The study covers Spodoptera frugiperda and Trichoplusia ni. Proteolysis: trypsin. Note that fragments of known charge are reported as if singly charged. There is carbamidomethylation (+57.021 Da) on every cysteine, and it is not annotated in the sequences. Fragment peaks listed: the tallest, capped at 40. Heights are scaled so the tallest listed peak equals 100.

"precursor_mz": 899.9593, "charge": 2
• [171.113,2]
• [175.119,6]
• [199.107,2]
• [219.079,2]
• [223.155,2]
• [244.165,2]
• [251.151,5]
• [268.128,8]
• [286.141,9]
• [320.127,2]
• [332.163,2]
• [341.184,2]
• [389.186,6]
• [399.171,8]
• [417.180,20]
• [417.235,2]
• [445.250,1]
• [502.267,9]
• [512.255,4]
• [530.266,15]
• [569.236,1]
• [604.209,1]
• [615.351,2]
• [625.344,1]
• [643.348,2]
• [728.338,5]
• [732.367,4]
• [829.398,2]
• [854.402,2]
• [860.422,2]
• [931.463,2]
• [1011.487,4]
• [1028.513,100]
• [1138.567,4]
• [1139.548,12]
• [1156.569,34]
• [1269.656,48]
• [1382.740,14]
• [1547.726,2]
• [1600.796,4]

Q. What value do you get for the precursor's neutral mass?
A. Neutral mass: 1797.904 Da; formula: (m/z − 1.00728) × 2.

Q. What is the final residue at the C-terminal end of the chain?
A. R, that is, arginine.

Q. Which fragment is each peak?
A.
| m/z | ion |
|---|---|
| 1028.513 | y10 |
| 1269.656 | y12 |
| 1156.569 | y11 |
| 417.180 | b4 |
| 530.266 | b5 |
| 1382.740 | y13 |
| 1139.548 | y11-NH3 |
| 286.141 | b3 |
| 502.267 | a5 |
| 399.171 | b4-H2O |
| 268.128 | b3-H2O |
| 175.119 | y1 |
| 389.186 | a4 |
| 732.367 | y7 |
| 1600.796 | y15 |
| 1138.567 | y11-H2O |
| 1011.487 | y10-NH3 |
| 512.255 | b5-H2O |
| 199.107 | b2 |
| 332.163 | int. SMI |
| 860.422 | y8 |
| 171.113 | a2 |
| 643.348 | b6 |
| 931.463 | y9 |
| 615.351 | a6 |
| 320.127 | int. TSM |
| 219.079 | int. SM |
| 445.250 | int. SMII |
| 625.344 | b6-H2O |

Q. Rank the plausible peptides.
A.
#1 PTSMIIQPAQGQGSLDR (near certain, 99%)

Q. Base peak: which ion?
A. m/z 1028.513 represents y10, namely the last 10 residues (PAQGQGSLDR), charge 1+.